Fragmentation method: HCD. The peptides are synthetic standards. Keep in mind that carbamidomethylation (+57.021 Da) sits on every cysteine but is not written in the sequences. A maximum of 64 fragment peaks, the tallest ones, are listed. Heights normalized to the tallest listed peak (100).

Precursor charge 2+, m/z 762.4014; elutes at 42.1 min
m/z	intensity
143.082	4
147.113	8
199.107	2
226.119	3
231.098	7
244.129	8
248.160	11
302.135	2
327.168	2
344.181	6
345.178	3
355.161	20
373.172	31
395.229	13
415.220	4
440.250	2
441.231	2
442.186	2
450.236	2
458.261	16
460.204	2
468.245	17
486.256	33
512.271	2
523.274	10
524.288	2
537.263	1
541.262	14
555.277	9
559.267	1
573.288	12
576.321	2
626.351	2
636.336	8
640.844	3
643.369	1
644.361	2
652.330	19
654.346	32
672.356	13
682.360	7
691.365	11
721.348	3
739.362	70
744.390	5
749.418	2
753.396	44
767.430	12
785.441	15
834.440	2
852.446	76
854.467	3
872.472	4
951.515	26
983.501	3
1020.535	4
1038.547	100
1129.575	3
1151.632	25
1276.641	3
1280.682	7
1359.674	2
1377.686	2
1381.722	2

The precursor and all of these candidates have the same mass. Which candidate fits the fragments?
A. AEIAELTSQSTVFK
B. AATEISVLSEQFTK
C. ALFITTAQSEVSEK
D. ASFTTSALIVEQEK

Choose B, AATEISVLSEQFTK. b and y ion matches: 2 for A, 25 for B, 2 for C and 2 for D.

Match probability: 99%
Peak assignments:
m/z 147.113: y1 +K
m/z 248.160: y2 +T
m/z 395.229: y3 +F
m/z 652.330: y5 +EQ
m/z 739.362: y6 +S
m/z 852.446: y7 +L
m/z 951.515: y8 +V
m/z 1038.547: y9 +S
m/z 1151.632: y10 +I
m/z 576.321: y10²⁺
m/z 1280.682: y11 +E
m/z 640.844: y11²⁺
m/z 1381.722: y12 +T
m/z 691.365: y12²⁺
m/z 143.082: b2 +AA
m/z 244.129: b3 +T
m/z 373.172: b4 +E
m/z 486.256: b5 +I
m/z 573.288: b6 +S
m/z 672.356: b7 +V
m/z 785.441: b8 +L
m/z 872.472: b9 +S
m/z 1129.575: b11 +EQ
m/z 1276.641: b12 +F
m/z 1377.686: b13 +T
m/z 721.348: y6-H2O
m/z 834.440: y7-H2O
m/z 1020.535: y9-H2O
m/z 682.360: y12-H2O²⁺
m/z 226.119: b3-H2O
m/z 355.161: b4-H2O
m/z 468.245: b5-H2O
m/z 555.277: b6-H2O
m/z 654.346: b7-H2O
m/z 767.430: b8-H2O
m/z 854.467: b9-H2O
m/z 983.501: b10-H2O
m/z 1359.674: b13-H2O
m/z 345.178: a4
m/z 458.261: a5
m/z 644.361: a7
m/z 753.396: parent-H2O²⁺
m/z 231.098: int(TE)
m/z 302.135: int(ATE)
m/z 344.181: int(TEI)
m/z 415.220: int(ATEI)